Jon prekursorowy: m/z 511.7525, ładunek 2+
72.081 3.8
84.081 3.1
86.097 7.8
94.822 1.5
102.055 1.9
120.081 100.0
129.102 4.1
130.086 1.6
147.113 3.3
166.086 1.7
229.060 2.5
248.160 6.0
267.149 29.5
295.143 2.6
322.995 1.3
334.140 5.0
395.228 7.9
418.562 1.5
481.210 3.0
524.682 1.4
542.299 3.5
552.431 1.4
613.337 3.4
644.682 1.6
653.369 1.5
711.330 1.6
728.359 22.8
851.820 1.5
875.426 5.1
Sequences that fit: {"FFN[Deamidated]AFFTK": "very high"}
PTMs: deamidation on N3
Calculated mass: 1021.4909 Da
Bond coverage: 7 of 7
Neutral mass: 1021.490 Da
Fragment matches:
| m/z | ion |
|---|---|
| 147.113 | y1 |
| 248.160 | y2 |
| 395.228 | y3 |
| 542.299 | y4 |
| 613.337 | y5 |
| 728.359 | y6 |
| 875.426 | y7 |
| 295.143 | b2 |
| 481.210 | b4 |
| 129.102 | y1-H2O |
| 130.086 | y1-NH3 |
| 711.330 | y6-NH3 |
| 267.149 | a2 |
| 334.140 | internal FN[Deamidated]A |
| 84.081 | K-NH3 immonium |
| 120.081 | F immonium |

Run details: The analysed material came from Flavobacterium johnsoniae. Experimental condition: strain: CJ1827 (streptomycin-resistant derivative of ATCC 17061); material: cell lysate; medium: Casitone Yeast Extract (CYE); extract: anti-GFP co-immunoprecipitation after DSSO cross-linking. Digestion was done with trypsin. Recorded on Q Exactive Plus. These are deconvoluted peaks, so an ion of higher charge, the precursor included, can appear at its 1+ m/z.